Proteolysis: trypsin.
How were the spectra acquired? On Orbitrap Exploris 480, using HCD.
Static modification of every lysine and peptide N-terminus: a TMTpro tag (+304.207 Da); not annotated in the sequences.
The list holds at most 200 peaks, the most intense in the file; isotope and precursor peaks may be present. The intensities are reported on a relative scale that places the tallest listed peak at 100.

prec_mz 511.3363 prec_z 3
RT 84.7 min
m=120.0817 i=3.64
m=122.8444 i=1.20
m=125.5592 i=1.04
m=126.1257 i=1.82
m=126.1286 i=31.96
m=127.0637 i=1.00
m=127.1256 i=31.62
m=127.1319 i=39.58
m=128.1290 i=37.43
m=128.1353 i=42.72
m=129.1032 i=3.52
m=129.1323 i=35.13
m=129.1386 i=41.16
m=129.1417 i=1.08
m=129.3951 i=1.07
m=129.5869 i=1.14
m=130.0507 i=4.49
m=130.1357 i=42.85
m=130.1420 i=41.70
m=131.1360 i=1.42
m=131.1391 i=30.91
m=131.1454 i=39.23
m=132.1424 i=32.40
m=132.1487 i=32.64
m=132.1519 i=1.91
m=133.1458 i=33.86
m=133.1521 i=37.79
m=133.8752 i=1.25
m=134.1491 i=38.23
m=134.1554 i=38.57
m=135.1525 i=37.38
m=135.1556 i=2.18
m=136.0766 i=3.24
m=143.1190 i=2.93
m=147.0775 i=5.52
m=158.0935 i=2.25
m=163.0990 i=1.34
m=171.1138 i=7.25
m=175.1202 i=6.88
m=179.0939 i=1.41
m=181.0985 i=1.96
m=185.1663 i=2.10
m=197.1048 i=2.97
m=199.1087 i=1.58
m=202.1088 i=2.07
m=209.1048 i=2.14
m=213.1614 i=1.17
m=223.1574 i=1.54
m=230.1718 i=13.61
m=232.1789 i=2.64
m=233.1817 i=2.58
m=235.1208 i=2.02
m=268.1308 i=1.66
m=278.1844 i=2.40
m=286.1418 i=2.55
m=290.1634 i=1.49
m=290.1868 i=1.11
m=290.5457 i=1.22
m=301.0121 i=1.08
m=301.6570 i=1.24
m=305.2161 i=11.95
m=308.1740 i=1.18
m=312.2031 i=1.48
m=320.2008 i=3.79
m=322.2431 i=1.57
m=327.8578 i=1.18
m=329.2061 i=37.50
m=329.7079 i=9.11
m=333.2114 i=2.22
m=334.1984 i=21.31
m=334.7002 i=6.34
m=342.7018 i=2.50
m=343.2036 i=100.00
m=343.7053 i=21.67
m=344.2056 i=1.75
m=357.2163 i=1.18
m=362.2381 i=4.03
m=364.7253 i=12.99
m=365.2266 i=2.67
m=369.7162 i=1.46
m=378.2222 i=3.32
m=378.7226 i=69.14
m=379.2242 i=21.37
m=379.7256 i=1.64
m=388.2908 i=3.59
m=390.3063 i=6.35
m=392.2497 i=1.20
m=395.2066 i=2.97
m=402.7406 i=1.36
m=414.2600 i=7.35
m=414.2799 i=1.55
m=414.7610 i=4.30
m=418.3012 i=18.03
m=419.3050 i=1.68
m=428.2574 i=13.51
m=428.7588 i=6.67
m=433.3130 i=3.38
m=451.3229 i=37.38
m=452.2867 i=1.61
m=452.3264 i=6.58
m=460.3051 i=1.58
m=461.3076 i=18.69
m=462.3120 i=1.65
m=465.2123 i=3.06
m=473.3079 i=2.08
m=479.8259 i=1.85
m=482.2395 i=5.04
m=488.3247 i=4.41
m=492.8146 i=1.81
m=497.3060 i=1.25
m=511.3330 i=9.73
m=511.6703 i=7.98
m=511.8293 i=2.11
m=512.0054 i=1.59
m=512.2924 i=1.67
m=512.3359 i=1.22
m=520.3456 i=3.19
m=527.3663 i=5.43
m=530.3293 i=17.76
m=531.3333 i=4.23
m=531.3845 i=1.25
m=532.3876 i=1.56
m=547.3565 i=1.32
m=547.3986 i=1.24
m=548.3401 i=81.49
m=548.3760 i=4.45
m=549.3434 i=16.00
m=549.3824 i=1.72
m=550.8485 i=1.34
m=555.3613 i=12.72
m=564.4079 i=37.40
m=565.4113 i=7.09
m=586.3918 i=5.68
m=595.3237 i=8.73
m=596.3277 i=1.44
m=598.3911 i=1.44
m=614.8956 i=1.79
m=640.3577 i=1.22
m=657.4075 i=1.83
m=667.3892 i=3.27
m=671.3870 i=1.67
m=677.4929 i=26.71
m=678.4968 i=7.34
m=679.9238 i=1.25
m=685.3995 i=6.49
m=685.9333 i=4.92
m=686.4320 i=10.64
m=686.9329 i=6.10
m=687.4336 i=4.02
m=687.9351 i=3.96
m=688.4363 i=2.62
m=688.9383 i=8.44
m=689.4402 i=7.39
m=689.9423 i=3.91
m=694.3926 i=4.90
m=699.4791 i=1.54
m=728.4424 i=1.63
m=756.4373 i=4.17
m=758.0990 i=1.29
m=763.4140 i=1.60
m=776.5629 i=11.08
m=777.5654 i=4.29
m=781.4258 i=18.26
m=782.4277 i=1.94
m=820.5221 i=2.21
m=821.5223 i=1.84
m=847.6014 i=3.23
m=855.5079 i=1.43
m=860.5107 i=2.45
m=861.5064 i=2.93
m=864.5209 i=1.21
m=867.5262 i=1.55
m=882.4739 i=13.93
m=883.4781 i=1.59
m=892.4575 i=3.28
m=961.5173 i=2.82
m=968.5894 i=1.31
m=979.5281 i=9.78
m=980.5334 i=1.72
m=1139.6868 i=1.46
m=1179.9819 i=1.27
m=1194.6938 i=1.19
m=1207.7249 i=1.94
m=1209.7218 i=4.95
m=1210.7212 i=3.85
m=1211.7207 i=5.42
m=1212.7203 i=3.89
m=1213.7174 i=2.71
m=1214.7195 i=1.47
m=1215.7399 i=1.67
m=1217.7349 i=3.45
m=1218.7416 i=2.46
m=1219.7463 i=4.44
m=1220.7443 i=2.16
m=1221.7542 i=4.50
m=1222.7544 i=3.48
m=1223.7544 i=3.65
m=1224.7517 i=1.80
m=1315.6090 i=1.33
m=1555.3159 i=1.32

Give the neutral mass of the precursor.
Neutral mass: 1530.987 Da; formula: (m/z − 1.00728) × 3.

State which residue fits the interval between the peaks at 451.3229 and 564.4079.
The peaks are 113.0850 apart, matching leucine or isoleucine (L/I) with residue mass 113.0841.

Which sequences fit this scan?
GVSHAVLLK, probability 0.99

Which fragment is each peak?
451.3229 (y1), 564.4079 (y2), 677.4929 (y3), 776.5629 (y4), 847.6014 (y5), 362.2381 (b1), 461.3076 (b2), 548.3401 (b3), 685.3995 (b4), 343.2036 (b4++), 756.4373 (b5), 378.7226 (b5++), 855.5079 (b6), 428.2574 (b6++), 968.5894 (b7), 530.3293 (b3-H2O), 667.3892 (b4-H2O), 334.1984 (b4-H2O++), 369.7162 (b5-H2O++), 433.3130 (a2), 520.3456 (a3), 657.4075 (a4), 728.4424 (a5), 511.3330 (precursor+++), 143.1190 (internal AV-CO), 171.1138 (internal AV), 185.1663 (internal VL-CO), 209.1048 (internal HA), 213.1614 (internal VL), 308.1740 (internal HAV), 395.2066 (internal VSHA), 305.2161 (cleaved tag), 126.1257 (reporter), 126.1286 (reporter), 127.1256 (reporter), 127.1319 (reporter), 128.1290 (reporter), 128.1353 (reporter), 129.1323 (reporter), 129.1386 (reporter), 129.1417 (reporter), 130.1357 (reporter), 130.1420 (reporter), 131.1360 (reporter), 131.1391 (reporter), 131.1454 (reporter), 132.1424 (reporter), 132.1487 (reporter), 132.1519 (reporter), 133.1458 (reporter), 133.1521 (reporter), 134.1491 (reporter), 134.1554 (reporter), 135.1525 (reporter), 135.1556 (reporter), 334.7002 (b4-H2O++ 13C), 343.7053 (b4++ 13C), 344.2056 (b4++ 13C2), 379.2242 (b5++ 13C), 379.7256 (b5++ 13C2), 428.7588 (b6++ 13C), 452.3264 (y1 13C), 462.3120 (b2 13C), 511.6703 (precursor+++ 13C), 512.0054 (precursor+++ 13C2), 512.3359 (precursor+++ 13C3), 531.3333 (b3-H2O 13C), 549.3434 (b3 13C), 565.4113 (y2 13C), 678.4968 (y3 13C), 777.5654 (y4 13C)

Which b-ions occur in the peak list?
b1, b2, b3, b4, b5, b6 and b7.

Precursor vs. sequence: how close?
The calculated value is m/z 511.3320, and the resulting error is +8.3 ppm.